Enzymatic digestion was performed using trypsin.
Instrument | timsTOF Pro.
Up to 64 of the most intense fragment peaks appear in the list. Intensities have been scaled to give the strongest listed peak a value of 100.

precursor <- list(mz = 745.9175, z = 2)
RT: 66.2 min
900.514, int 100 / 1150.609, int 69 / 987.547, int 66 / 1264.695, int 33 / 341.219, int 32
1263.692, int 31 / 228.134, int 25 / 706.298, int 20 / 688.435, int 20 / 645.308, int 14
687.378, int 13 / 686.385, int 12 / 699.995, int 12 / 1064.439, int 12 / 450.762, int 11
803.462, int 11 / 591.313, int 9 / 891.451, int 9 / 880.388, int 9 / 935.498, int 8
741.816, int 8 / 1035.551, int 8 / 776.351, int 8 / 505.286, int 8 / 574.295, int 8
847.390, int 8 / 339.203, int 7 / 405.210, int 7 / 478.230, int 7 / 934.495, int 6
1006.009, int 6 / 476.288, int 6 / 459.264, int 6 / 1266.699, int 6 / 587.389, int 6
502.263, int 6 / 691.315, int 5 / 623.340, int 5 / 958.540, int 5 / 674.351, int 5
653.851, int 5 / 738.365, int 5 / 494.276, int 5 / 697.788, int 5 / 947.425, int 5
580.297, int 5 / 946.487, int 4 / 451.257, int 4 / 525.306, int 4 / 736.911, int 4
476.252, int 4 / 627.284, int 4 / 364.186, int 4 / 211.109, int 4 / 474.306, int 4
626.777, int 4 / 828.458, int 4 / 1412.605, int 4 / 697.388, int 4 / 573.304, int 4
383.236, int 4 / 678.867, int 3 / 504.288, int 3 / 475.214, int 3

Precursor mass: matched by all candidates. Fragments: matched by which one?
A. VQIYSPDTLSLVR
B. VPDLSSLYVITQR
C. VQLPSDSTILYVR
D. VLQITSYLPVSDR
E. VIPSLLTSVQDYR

The answer is A. The b and y ion matches total 14 for A, 0 for B, 5 for C, 5 for D and 1 for E.

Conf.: 0.99
Peak annotations: 474.306 y4; 587.389 y5; 688.435 y6; 803.462 y7; 900.514 y8; 450.762 y8 2+; 987.547 y9; 494.276 y9 2+; 1150.609 y10; 1263.692 y11; 228.134 b2; 341.219 b3; 504.288 b4; 591.313 b5; 623.340 y11-H2O 2+; 687.378 y12-H2O 2+; 211.109 b2-NH3; 573.304 b5-H2O; 476.288 a4; 736.911 precursor-H2O 2+; 364.186 IYS internal; 405.210 QIY internal; 1264.695 y11 13C